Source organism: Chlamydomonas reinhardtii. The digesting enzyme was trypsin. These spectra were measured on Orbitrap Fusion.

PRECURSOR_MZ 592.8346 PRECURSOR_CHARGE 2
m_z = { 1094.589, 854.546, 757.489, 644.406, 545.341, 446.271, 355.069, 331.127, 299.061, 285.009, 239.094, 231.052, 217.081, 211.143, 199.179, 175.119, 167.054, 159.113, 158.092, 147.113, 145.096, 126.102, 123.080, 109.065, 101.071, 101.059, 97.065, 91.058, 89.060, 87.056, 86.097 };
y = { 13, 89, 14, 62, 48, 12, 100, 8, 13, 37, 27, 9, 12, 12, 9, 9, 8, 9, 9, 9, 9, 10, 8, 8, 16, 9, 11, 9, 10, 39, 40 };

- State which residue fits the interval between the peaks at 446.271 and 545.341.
  Peak-to-peak difference 99.070; matches valine (V), residue mass 99.068.

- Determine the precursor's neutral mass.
  M = (m/z − 1.00728) × 2 = 1183.655 Da.

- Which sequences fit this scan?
  TDNPLVVTGLR 99%

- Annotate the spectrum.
  m/z 86.10: immonium L/I
m/z 87.06: immonium N
m/z 158.09: y1-NH3
m/z 175.12: y1
m/z 211.14: internal-PL
m/z 217.08: b2
m/z 331.13: b3
m/z 446.27: y4
m/z 545.34: y5
m/z 644.41: y6
m/z 757.49: y7
m/z 854.55: y8